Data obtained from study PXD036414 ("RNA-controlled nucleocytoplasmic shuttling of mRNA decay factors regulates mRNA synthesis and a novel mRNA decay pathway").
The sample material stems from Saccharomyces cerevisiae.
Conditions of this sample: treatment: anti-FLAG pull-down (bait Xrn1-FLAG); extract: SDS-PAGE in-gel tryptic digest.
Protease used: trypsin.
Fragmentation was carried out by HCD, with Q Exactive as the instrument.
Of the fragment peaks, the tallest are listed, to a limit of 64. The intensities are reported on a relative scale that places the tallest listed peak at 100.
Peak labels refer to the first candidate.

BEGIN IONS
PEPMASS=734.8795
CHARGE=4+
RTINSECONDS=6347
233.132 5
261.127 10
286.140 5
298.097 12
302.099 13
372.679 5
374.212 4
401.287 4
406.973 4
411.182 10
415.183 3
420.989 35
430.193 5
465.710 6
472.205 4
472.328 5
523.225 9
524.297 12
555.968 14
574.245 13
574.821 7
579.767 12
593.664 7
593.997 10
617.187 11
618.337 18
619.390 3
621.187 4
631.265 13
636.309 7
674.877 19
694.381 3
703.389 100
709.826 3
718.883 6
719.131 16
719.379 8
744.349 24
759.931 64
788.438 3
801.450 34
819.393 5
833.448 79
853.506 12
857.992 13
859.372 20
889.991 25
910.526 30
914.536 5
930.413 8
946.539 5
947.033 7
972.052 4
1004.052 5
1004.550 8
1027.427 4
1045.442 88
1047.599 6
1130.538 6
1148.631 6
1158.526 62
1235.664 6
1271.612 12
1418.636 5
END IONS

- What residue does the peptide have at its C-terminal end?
  Arginine (R).

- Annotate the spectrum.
  401.287 = y3; 472.328 = y4; 619.390 = y5; 853.506 = y7; 910.526 = y8; 524.297 = y9 2+; 1148.631 = y10; 574.821 = y10 2+; 1235.664 = y11; 618.337 = y11 2+; 674.877 = y12 2+; 703.389 = y13 2+; 759.931 = y14 2+; 833.448 = y15 2+; 555.968 = y15 3+; 889.991 = y16 2+; 593.664 = y16 3+; 946.539 = y17 2+; 1004.052 = y18 2+; 298.097 = b2; 411.182 = b3; 574.245 = b4; 631.265 = b5; 744.349 = b6; 372.679 = b6 2+; 859.372 = b7; 430.193 = b7 2+; 930.413 = b8; 465.710 = b8 2+; 1045.442 = b9; 523.225 = b9 2+; 1158.526 = b10; 579.767 = b10 2+; 1271.612 = b11; 636.309 = b11 2+; 1418.636 = b12; 709.826 = b12 2+; 694.381 = y13-H2O 2+; 801.450 = y15-CH4SO 2+; 857.992 = y16-CH4SO 2+; 914.536 = y17-CH4SO 2+; 972.052 = y18-CH4SO 2+; 1027.427 = b9-H2O; 1130.538 = a10; 718.883 = p-CH4SO 4+; 233.132 = int(IM[Oxidation]-CO); 261.127 = int(IM[Oxidation]); 286.140 = int(GLD); 302.099 = int(DAD); 374.212 = int(LIM[Oxidation]); 415.183 = int(LDAD); 593.997 = y16 3+ isotope; 719.131 = p-CH4SO 4+ isotope; 719.379 = p-CH4SO 4+ 2nd isotope; 947.033 = y17 2+ isotope; 1004.550 = y18 2+ isotope

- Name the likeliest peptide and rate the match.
  * HC[Carbamidomethyl]IYGLDADLIM[Oxidation]LGLSTHGPHFALLR: 99%

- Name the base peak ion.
  That's y13 2+ at m/z 703.389, in other words the last 13 residues (GLSTHGPHFALLR), charge 2+.

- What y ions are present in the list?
  y3, y4, y5, y7, y8, y9, y10, y11, y12, y13, y14, y15, y16, y17 and y18.